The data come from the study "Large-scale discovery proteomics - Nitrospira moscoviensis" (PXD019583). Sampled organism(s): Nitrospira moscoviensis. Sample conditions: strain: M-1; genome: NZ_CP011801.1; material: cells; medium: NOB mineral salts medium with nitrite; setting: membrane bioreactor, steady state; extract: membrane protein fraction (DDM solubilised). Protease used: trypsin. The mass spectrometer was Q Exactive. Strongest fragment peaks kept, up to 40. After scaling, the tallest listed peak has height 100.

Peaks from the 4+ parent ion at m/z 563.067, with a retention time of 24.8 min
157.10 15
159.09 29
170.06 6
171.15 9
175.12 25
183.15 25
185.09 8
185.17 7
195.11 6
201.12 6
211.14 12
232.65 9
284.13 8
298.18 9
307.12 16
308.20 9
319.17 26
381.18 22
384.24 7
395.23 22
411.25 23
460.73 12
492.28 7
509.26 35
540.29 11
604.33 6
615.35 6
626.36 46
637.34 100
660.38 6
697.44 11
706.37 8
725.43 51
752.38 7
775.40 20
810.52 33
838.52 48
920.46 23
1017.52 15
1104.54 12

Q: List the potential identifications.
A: LNRIEVLPPISPPADPEHVR
P(correct): 99%

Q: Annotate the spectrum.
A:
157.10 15 internal-SP-CO
159.09 29 none
170.06 6 none
171.15 9 none
175.12 25 y1
183.15 25 internal-LP-CO
185.09 8 internal-SP
185.17 7 none
195.11 6 internal-PP
201.12 6 internal-IS
211.14 12 internal-LP
232.65 9 none
284.13 8 internal-PAD
298.18 9 internal-PIS
307.12 16 none
308.20 9 internal-LPP
319.17 26 y5++
381.18 22 internal-PPAD
384.24 7 b3
395.23 22 internal-PPIS
411.25 23 y3
460.73 12 y8++
492.28 7 internal-PPISP
509.26 35 y9++
540.29 11 y4
604.33 6 none
615.35 6 none
626.36 46 b5
637.34 100 y5
660.38 6 none
697.44 11 a6
706.37 8 y13++
725.43 51 b6
752.38 7 y6
775.40 20 none
810.52 33 a7
838.52 48 b7
920.46 23 y8
1017.52 15 y9
1104.54 12 y10

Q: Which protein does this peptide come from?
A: GTP cyclohydrolase 1 (folE, A0A0K2GHX1), residues 12 to 31.

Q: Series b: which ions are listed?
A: b3, b5, b6 and b7.

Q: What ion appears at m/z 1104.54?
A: The ion at m/z 1104.54 is y10, corresponding to the last 10 residues (SPPADPEHVR), charge 1+.